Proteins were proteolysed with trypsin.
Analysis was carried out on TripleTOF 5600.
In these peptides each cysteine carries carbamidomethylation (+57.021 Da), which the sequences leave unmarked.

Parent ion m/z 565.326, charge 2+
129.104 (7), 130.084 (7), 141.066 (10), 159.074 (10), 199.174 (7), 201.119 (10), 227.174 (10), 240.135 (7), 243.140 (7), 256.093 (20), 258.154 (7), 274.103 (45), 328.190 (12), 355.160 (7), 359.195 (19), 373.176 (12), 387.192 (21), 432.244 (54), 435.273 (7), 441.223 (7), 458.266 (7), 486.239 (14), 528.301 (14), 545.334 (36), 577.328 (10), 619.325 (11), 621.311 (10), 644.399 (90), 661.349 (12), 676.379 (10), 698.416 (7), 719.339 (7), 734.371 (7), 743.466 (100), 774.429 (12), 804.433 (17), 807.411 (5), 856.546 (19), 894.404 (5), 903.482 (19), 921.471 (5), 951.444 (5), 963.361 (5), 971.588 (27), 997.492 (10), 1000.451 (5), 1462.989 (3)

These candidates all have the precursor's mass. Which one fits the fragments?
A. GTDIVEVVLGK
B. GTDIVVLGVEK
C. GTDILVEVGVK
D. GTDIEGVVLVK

B. The counts of b and y ions that match are 7 for A, 10 for B, 6 for C and 6 for D.

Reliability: firm
Peaks accounted for:
ion	m/z
y4	432.24
y5	545.33
y6	644.40
y7	743.47
y8	856.55
y9	971.59
b2	159.07
b3	274.10
b4	387.19
b7	698.42
y1-H2O	129.10
y1-NH3	130.08
y5-NH3	528.30
b2-H2O	141.07
b3-H2O	256.09
a4	359.20